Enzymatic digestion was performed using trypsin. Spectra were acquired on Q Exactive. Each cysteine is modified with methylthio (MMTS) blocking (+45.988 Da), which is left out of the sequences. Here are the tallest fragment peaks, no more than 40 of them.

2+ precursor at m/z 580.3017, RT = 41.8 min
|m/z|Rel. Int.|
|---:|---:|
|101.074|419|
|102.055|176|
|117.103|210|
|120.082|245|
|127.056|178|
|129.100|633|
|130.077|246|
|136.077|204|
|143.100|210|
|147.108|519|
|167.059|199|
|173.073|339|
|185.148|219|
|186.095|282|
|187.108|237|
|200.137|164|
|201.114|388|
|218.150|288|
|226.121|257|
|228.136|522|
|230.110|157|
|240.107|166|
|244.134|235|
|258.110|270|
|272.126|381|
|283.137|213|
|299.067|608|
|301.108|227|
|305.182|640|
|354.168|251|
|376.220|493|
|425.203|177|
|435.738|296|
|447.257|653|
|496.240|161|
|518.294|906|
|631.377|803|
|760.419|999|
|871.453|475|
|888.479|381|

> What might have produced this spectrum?
GDVQELAAASAK, 99%

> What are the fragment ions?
{"102.055": "imm. E", "218.150": "y2", "228.136": "int. VQ", "258.110": "int. QE", "272.126": "b3", "305.182": "y3", "376.220": "y4", "435.738": "y9-H2O²⁺", "447.257": "y5", "518.294": "y6", "631.377": "y7", "760.419": "y8", "871.453": "y9-NH3", "888.479": "y9"}

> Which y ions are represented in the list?
y2, y3, y4, y5, y6, y7, y8 and y9.

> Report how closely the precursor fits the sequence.
Error in ppm: +0.7 (calculated m/z 580.3013).